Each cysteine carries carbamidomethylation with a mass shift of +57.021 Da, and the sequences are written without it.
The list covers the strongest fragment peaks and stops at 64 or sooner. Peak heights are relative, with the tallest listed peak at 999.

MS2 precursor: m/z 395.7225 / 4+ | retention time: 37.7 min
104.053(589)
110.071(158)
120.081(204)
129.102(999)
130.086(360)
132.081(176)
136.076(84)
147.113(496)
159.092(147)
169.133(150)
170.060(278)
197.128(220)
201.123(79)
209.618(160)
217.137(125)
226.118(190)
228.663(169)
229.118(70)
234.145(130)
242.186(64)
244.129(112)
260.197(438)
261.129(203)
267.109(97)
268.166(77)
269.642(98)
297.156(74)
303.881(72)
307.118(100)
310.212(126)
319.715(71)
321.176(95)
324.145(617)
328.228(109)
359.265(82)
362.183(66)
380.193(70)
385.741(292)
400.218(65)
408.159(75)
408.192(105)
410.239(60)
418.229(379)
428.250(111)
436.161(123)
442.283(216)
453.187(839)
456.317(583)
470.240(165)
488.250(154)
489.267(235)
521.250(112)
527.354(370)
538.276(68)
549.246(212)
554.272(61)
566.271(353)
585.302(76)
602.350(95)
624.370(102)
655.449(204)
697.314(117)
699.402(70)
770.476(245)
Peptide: WHELMLDKAPVLK (prob. 0.99)
Chemical formula: C74H118N18O18S
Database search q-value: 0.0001
Protein: Acid ceramidase (ASAH1, Q13510)
Location: 62-74
Precursor neutral mass: 1578.861 Da
Order not shown by the fragments: W1-H2
Peak assignments:
y1: 147.113
y2: 260.197
y3: 359.265
y4: 456.317
y4(2+): 228.663
y5: 527.354
y6: 655.449
y6(2+): 328.228
y7: 770.476
y7(2+): 385.741
y8(2+): 442.283
b2: 324.145
b3: 453.187
b4: 566.271
b5: 697.314
y1-H2O: 129.102
y1-NH3: 130.086
y2-H2O: 242.186
y6-NH3(2+): 319.715
b9-NH3(2+): 554.272
a4: 538.276
PV-CO internal: 169.133
PV internal: 197.128
LD-CO internal: 201.123
LD internal: 229.118
DK internal: 244.129
HE internal: 267.109
APV internal: 268.166
PVL internal: 310.212
HEL-H2O internal: 362.183
HEL internal: 380.193
LDKA internal: 428.250
MLDK internal: 488.250
Imm-M: 104.053
Imm-H: 110.071
Imm-W: 159.092

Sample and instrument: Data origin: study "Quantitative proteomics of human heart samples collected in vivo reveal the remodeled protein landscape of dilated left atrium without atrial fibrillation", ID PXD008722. The sample comes from Homo sapiens. Conditions of this sample: material: right atrium biopsy; clinical group: mitral valve regurgitation; fraction: 5. Protein cleavage by trypsin. Data were collected with HCD fragmentation on Q Exactive.